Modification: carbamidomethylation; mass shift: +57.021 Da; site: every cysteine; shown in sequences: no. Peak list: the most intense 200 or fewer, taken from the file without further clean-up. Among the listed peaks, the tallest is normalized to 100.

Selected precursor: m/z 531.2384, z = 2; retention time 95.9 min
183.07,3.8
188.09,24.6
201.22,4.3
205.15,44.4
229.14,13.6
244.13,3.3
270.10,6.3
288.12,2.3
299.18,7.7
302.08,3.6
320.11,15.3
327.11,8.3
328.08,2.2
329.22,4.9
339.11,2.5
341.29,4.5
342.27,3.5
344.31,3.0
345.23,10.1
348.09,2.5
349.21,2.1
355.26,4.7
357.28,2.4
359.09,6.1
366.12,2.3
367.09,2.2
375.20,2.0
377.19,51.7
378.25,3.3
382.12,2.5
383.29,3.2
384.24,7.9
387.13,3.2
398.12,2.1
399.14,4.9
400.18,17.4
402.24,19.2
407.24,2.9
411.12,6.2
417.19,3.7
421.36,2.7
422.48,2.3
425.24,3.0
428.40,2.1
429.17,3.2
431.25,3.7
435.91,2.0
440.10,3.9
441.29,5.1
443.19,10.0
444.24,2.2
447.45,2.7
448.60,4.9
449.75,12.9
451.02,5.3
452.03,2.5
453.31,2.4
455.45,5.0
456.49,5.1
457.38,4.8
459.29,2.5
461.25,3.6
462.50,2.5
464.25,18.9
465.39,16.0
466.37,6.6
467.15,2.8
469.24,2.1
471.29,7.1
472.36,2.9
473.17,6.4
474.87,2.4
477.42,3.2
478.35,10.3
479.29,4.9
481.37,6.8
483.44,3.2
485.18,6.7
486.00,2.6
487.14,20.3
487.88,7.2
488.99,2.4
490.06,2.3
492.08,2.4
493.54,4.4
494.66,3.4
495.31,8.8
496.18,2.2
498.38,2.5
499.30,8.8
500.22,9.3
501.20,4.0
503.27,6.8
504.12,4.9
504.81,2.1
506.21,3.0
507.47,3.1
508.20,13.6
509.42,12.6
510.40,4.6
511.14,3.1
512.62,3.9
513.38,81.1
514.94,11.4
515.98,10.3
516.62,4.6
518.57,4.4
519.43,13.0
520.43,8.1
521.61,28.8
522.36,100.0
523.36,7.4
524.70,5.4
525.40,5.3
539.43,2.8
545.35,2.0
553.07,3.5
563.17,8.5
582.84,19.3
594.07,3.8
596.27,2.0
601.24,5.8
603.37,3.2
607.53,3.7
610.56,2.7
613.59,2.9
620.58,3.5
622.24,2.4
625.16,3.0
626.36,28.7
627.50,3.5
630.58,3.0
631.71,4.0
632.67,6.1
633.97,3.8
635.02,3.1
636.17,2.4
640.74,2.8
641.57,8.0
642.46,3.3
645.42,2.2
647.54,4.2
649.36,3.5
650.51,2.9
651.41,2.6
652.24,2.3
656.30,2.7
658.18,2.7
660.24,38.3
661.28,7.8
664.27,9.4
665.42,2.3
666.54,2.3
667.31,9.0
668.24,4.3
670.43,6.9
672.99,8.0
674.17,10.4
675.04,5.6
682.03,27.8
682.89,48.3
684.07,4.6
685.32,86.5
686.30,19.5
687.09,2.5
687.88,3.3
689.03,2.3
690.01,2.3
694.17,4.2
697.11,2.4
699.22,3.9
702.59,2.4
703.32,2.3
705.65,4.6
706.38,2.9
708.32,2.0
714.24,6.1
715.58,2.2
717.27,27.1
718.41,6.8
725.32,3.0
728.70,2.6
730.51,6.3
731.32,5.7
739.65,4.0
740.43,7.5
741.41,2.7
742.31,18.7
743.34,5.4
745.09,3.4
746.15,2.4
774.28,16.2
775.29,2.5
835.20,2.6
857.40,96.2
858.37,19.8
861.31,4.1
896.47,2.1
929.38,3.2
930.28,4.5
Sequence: VTSGGPWGDW
Confidence: confident
Formula: C49H64N12O15; Calculated mass: 1060.4614 Da; Mass error: +0.8 ppm; Matched intensity: 38%; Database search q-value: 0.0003; Protein match: Vitelline membrane outer layer protein 1 homolog (VMO1, Q7Z5L0); Taxon: Homo sapiens; Specificity: one end was not made by the enzyme; Residues whose order the peaks leave open: V1-T2
What each peak is:
| m/z | ion |
|---|---|
| 522.36 | precursor-H2O²⁺ |
| 857.40 | b9 |
| 685.32 | b7 |
| 377.19 | y3 |
| 205.15 | y1 |
| 660.24 | y5 |
| 717.27 | y6 |
| 858.37 | b9 13C |
| 686.30 | b7 13C |
| 402.24 | b5 |
| 742.31 | b8 |
| 774.28 | y7 |
| 320.11 | y2 |
| 345.23 | b4 |
| 667.31 | b7-H2O |
| 499.30 | b6 |
| 563.17 | y4 |
| 327.11 | b4-H2O |
| 661.28 | y5 13C |
| 718.41 | y6 13C |
| 270.10 | b3-H2O |
| 743.34 | b8 13C |
| 668.24 | b7-H2O 13C |
| 861.31 | y8 |
| 183.07 | b2-H2O |
| 378.25 | y3 13C |
| 775.29 | y7 13C |
| 288.12 | b3 |

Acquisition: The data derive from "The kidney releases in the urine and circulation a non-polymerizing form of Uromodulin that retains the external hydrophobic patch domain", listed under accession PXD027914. Organism: Homo sapiens. Conditions of this sample: method: Orbitrap Fusion Lumos, chymotrypsin digest, CID. Protein cleavage by chymotrypsin. Fragmentation by CID. Low-resolution MS/MS; allow 0.5 m/z on fragment masses.